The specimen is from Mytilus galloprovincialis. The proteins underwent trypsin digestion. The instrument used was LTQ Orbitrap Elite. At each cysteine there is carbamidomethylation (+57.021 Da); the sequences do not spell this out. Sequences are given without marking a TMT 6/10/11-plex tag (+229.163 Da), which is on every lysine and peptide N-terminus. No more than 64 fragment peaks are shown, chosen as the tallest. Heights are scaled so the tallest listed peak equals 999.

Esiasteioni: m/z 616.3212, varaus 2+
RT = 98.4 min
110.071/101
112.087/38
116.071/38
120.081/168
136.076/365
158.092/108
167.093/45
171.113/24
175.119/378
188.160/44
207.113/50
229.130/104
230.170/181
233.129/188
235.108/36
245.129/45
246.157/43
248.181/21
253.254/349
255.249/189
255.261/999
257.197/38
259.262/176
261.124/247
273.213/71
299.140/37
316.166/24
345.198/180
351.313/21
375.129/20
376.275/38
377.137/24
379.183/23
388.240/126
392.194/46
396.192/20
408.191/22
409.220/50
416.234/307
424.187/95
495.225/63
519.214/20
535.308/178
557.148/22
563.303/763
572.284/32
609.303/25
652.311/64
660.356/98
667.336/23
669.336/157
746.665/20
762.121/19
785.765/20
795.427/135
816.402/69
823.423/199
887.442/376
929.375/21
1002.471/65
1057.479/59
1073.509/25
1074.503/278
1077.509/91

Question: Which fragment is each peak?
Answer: y1 at 175.119, y2 at 246.157, y3 at 409.220, y4 at 572.284, y5 at 669.336, y6 at 816.402, y7 at 887.442, b1 at 345.198, b2 at 416.234, b3 at 563.303, b4 at 660.356, b5 at 823.423, y1-NH3 at 158.092, y2-NH3 at 229.130, y3-NH3 at 392.194, y5-NH3 at 652.311, a2 at 388.240, a3 at 535.308, a5 at 795.427, int YA-CO at 207.113, int PY-CO at 233.129, int YA at 235.108, int FP at 245.129, int PY at 261.124, int AFP at 316.166, int FPY at 408.191, int PYY at 424.187, int PYYA at 495.225, imm. R-NH3 at 112.087, imm. F at 120.081, imm. Y at 136.076, intact tag at 230.170

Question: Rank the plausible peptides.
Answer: DAFPYYAR
Confidence: very high, 99%
Next best: none